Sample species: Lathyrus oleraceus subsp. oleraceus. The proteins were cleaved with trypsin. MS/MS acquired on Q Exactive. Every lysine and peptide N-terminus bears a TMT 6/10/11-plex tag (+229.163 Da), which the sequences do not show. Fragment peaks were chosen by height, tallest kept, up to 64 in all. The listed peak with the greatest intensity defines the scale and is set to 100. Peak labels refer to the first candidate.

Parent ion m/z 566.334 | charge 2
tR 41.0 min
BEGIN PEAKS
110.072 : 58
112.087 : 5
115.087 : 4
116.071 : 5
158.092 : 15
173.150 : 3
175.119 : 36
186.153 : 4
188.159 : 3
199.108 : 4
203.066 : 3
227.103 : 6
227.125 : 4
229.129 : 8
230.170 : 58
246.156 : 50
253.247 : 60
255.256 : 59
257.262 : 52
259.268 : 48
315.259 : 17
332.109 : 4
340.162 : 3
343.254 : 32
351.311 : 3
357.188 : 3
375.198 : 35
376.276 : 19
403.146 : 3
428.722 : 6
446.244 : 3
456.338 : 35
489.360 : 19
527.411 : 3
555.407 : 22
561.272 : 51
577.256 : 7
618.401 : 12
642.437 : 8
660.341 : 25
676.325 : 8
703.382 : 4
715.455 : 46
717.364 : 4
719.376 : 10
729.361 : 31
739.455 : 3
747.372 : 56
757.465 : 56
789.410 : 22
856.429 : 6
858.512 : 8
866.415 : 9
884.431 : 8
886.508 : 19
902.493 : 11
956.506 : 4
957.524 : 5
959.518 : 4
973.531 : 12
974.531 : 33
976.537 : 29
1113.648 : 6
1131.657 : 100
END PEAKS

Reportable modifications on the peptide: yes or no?
Negative.

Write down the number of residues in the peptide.
8 residues.

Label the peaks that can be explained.
175.119 (y1+), 246.156 (y2+), 375.198 (y3+), 577.256 (y5+), 676.325 (y6+), 789.410 (y7+), 343.254 (b1+), 456.338 (b2+), 555.407 (b3+), 642.437 (b4+), 757.465 (b5+), 886.508 (b6+), 158.092 (y1-NH3+), 229.129 (y2-NH3+), 357.188 (y3-H2O+), 739.455 (b5-H2O+), 315.259 (a1+), 527.411 (a3+), 858.512 (a6+), 1131.657 (prec+), 332.109 (internal SDE), 403.146 (internal SDEA), 112.087 (Imm-R-NH3), 230.170 (tag ion)

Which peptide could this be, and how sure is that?
LLVSDEAR (secure)

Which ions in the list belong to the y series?
y1, y2, y3, y5, y6 and y7.

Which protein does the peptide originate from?
ATP synthase subunit d, mitochondrial (KIW84_065019, A0A9D4WBT4, Pisum sativum), residues 27 to 34 (not unique: other genes encoding it, 3).

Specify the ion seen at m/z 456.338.
Ion: b2+. m/z: 456.338. Corresponds to the first 2 residues (LL), charge 1+.